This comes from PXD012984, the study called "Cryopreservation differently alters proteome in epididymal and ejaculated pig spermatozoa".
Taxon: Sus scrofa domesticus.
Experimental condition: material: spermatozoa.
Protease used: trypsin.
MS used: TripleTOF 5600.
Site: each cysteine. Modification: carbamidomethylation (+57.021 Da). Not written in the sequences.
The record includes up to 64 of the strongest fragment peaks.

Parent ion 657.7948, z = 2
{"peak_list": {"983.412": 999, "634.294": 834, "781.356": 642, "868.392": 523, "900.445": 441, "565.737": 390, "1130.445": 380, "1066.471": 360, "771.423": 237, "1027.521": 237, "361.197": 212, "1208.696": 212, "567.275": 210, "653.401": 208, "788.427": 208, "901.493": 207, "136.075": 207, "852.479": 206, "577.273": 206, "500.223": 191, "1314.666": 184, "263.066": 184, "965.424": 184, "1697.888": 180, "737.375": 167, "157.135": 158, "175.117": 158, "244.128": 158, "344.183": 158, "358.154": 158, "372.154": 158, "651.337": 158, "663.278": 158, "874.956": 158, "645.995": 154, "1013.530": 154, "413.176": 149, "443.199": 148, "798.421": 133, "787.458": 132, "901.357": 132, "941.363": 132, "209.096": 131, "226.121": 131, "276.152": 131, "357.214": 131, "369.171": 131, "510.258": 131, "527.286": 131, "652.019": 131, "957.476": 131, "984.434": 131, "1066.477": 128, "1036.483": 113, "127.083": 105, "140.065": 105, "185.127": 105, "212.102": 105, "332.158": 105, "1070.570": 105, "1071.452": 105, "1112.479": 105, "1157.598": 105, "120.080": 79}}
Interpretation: ALM(ox)DSFGSEWR
Confidence in the match: 0.99
PTMs: oxidation on M3
Calculated monoisotopic mass: 1313.5710 Da
Share of listed intensity explained: 39%
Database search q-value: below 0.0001
Measured neutral mass: 1313.575 Da
Interpreted peaks: Imm-F = 120.080, a(2) = 157.135, y(1) = 175.117, b(2) = 185.127, b(3) = 332.158, y(2) = 361.197, y(9)(2+) = 565.737, y(4) = 577.273, y(5) = 634.294, b(6)-H2O = 663.278, y(6) = 781.356, y(7) = 868.392, y(8)-H2O = 965.424, y(8) = 983.412, y(9) = 1130.445